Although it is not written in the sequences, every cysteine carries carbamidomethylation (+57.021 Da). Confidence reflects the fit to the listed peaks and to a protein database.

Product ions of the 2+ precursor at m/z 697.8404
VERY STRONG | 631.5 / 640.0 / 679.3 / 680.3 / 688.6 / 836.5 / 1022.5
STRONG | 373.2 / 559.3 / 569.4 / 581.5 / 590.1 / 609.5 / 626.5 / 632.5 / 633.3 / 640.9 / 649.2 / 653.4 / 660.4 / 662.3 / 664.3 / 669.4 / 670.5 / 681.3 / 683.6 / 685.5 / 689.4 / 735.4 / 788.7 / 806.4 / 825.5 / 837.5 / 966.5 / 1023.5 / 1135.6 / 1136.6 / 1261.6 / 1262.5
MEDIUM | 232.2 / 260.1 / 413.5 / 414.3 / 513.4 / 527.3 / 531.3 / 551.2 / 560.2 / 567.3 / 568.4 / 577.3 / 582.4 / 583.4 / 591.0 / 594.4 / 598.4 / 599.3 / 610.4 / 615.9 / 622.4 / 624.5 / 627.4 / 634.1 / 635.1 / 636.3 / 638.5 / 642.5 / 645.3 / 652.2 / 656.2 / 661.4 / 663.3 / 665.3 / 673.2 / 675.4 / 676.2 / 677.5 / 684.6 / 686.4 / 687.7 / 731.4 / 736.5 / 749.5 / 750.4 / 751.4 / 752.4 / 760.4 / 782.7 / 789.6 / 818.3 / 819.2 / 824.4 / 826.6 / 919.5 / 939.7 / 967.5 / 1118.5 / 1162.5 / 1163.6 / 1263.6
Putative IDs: {"CVLWTASDLSSR": 0.99}
Mods: only the fixed ones; Chemical formula: C59H95N17O20S; Theoretical neutral mass: 1393.6660 Da; Precursor mass error: +0.2 ppm; Bond coverage: 6 of 11; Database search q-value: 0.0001; Source protein: Hypoxanthine phosphoribosyltransferase (CHLRE_17g708100v5, A8IR93); Residues: 35-46; Species: Chlamydomonas reinhardtii; Observed mass: 1393.666 Da; Residues the ladder does not order: C1-V2, D8-R12
Fragment matches:
232.2: a2
260.1: b2
373.2: b3
531.3: a4
559.3: b4
560.2: b4 13C
568.4: y10 2+
577.3: y5
660.4: b5
664.3: y6
665.3: y6 13C
688.6: prec-H2O 2+
731.4: b6
735.4: y7
736.5: y7 13C
818.3: b7
836.5: y8
837.5: y8 13C
1022.5: y9
1023.5: y9 13C
1118.5: y10-NH3
1135.6: y10
1136.6: y10 13C

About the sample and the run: The analysed material came from Chlamydomonas reinhardtii. Native lysis (liquid N2 grinding, freeze-thaw, NP40 buffer, sonication) or CelLytic PN nuclear extraction; SEC (BioSep-SEC-s4000) or mixed-bed ion exchange (PolyWAX-PolyWAX-PolyCAT); trypsin digestion (SP3 or in solution); C18 desalting; 75 min topspeed CID LC-MS/MS on Orbitrap Fusion or Fusion Lumos. Experimental condition: run type: fraction series; material: whole cells; fraction: 50. Protease: trypsin. Fragmentation by CID. Expect fragment mass errors of up to 0.5 m/z.